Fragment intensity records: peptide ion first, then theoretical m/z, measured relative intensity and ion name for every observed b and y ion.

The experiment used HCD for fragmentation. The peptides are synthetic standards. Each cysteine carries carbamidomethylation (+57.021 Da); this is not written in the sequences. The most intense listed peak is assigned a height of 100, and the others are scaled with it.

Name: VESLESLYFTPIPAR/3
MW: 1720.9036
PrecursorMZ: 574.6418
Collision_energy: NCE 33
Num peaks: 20
172.108 2 y3++
175.119 15 y1+
229.118 15 b2+
246.156 1 y2+
277.176 11 y5++
316.150 5 b3+
327.700 3 y6++
343.209 35 y3+
429.234 1 b4+
456.293 6 y4+
553.346 100 y5+
558.277 2 b5+
645.309 3 b6+
654.393 24 y6+
758.393 3 b7+
801.462 23 y7+
921.456 2 b8+
964.525 8 y8+
1077.609 1 y9+
1164.641 2 y10+

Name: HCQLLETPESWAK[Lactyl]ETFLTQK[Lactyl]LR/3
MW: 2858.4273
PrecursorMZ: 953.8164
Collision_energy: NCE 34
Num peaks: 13
175.119 96 y1+
288.203 37 y2+
441.711 19 b7++
488.319 47 y3+
616.378 32 y4+
717.425 96 y5+
830.509 83 y6+
977.578 85 y7+
1078.625 100 y8+
1108.509 13 b9+
1207.668 79 y9+
1407.784 54 y10+
1478.821 32 y11+

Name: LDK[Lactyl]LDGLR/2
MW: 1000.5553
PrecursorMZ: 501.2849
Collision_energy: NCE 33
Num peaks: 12
175.119 46 y1+
229.118 22 b2+
288.203 4 y2+
345.224 85 y3+
387.229 11 y6++
429.234 38 b3+
444.743 2 y7++
460.251 73 y4+
542.318 2 b4+
573.336 95 y5+
773.452 69 y6+
888.479 100 y7+